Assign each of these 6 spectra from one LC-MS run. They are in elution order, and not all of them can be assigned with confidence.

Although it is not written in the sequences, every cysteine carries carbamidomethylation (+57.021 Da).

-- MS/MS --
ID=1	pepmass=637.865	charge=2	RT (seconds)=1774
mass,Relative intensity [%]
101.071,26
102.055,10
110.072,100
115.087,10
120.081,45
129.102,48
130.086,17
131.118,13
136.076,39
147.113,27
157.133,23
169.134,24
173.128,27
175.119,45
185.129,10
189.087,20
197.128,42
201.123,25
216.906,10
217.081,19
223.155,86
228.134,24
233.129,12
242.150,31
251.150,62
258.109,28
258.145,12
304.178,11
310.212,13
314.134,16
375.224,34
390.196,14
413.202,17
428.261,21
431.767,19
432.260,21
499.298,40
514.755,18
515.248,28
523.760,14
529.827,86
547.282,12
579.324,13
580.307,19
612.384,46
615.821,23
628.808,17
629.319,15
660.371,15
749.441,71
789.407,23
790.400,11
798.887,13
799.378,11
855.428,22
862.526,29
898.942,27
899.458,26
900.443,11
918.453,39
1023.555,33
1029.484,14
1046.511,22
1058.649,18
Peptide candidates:
1) KAKNGLGAGTTTR (0.40)
Fragment annotation:
- b6, 612.384
- y1, 175.119
- b5, 499.298

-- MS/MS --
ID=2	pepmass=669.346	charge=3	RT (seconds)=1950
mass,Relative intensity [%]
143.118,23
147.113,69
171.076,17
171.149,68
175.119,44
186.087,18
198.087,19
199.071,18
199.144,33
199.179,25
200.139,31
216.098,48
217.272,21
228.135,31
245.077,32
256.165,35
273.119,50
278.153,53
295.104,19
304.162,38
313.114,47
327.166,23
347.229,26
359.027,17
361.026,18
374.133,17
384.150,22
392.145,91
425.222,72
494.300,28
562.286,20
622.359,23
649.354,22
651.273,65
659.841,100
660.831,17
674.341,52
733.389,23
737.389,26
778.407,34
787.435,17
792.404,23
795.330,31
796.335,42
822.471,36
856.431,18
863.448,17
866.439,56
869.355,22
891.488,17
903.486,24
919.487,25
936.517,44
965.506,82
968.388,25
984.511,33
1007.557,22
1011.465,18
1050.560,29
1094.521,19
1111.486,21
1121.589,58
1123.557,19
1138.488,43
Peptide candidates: no reliable match
Part of the spectrum fits: QSNANSLQFSLK, charge 2, m/z 668.85; its peaks: y1 147.113, b2 216.098, y3 347.229, y4 494.300, y5 622.359, y7 822.471, y8 936.517, y9 1007.557, y10 1121.589

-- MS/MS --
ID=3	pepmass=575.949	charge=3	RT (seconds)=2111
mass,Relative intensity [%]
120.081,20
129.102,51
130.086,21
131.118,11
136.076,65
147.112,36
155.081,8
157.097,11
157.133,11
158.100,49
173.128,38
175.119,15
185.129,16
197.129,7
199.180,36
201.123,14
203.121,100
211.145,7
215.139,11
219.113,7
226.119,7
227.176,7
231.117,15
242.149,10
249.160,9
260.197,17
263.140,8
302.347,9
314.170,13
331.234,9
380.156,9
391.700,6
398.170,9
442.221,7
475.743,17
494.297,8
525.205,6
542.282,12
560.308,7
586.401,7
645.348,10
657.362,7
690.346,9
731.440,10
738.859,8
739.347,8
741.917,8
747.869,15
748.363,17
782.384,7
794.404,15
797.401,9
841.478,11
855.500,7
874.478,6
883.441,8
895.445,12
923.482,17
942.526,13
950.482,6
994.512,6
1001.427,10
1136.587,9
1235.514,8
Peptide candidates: none found

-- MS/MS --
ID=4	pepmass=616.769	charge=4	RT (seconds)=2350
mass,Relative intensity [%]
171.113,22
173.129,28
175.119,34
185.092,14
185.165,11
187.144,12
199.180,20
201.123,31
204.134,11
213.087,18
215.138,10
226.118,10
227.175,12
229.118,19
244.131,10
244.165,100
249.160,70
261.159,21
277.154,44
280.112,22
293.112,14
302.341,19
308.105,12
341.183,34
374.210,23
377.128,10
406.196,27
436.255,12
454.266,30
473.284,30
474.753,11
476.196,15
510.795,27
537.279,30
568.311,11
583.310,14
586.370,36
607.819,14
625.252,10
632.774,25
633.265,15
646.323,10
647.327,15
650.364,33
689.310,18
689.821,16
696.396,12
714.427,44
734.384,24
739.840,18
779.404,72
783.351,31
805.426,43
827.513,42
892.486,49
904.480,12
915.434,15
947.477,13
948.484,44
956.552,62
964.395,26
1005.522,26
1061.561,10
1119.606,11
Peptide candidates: no confident match

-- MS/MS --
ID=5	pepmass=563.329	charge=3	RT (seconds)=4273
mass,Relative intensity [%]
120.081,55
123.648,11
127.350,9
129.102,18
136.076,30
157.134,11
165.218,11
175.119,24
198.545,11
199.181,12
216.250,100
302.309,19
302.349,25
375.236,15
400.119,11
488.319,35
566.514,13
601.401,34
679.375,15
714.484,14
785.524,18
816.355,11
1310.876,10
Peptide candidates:
1) NTLINEAFAILLSLR (0.90)
Fragment annotation:
- immonium F, 120.081
- y4, 488.319
- y5, 601.401
- y1, 175.119
- y7, 785.524
- y3, 375.236
- y6, 714.484

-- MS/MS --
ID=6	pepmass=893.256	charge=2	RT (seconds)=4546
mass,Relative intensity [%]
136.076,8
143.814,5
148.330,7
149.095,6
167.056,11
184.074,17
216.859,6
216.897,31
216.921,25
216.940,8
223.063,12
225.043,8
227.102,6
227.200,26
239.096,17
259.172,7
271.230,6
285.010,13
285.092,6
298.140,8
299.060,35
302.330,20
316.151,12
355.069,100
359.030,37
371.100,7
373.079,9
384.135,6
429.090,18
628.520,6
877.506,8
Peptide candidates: no confident match

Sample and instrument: The sample material stems from Giardia duodenalis assemblage B. Recorded for this sample: strain: WBC6; material: trophozoites; genotype: wild type (untransfected); medium: modified TYI-S-33. The peptides come from proteins digested with trypsin. Mass spectrometer: Q Exactive HF. Fragmentation method: HCD.